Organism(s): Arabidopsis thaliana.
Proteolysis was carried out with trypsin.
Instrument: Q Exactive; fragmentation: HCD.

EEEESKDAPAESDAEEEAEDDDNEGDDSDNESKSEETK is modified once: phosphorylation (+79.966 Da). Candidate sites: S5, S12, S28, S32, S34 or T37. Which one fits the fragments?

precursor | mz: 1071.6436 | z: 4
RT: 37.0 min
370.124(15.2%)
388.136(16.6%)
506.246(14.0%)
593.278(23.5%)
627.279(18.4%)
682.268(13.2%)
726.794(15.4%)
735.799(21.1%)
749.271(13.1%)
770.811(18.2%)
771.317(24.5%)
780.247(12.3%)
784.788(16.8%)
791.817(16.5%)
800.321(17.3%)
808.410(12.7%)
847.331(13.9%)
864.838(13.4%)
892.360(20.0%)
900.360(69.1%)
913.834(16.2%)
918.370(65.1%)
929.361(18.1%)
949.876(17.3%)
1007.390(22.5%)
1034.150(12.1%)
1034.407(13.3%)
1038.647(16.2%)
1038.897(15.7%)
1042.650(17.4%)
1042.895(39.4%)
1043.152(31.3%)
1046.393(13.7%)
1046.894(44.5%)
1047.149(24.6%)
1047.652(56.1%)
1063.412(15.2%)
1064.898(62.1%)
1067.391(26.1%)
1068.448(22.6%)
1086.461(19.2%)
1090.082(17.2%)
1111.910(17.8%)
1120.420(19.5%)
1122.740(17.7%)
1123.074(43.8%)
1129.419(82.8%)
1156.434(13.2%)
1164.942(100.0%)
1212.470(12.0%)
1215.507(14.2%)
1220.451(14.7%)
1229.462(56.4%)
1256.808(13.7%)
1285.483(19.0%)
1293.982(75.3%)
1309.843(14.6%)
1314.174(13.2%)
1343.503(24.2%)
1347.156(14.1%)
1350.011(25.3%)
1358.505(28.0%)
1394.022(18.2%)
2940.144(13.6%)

Site assignment: S12 (EEEESKDAPAES(+79.97)DAEEEAEDDDNEGDDSDNESKSEETK). Modification at S12 explains b8 at 918.370, b10 at 1086.461 and y30^3 at 1122.740; modification at S5 does not. On the basis of y20^2 at 1129.419, y21^2 at 1164.942 and y23^2 at 1293.982, the site that fits is S12, not S28. The ions y20^2 at 1129.419, y21^2 at 1164.942 and y23^2 at 1293.982 fit S12 and not S32.

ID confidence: near certain, 99%
Ions assigned: b3-18 at 370.124; b3 at 388.136; y4 at 506.246; y5 at 593.278; y11^2 at 627.279; b14-98^2 at 735.799; b13^2 at 749.271; y14^2 at 770.811; y14^2 13C at 771.317; b14^2 at 784.788; b15-98^2 at 800.321; y7 at 808.410; b7 at 847.331; b16-98^2 at 864.838; y16^2 at 892.360; b8-18 at 900.360; b16^2 at 913.834; b8 at 918.370; b17-98^2 at 929.361; y17^2 at 949.876; y18^2 at 1007.390; precursor-98^4 at 1047.149; y19^2 at 1064.898; precursor-17^4 at 1067.391; b10-18 at 1068.448; b10 at 1086.461; y20-18^2 at 1120.420; y30^3 at 1122.740; y30^3 13C at 1123.074; y20^2 at 1129.419; y21-17^2 at 1156.434; y21^2 at 1164.942; b11 at 1215.507; y22-18^2 at 1220.451; y22^2 at 1229.462; y23-17^2 at 1285.483; y23^2 at 1293.982; y24^2 at 1358.505; y25^2 at 1394.022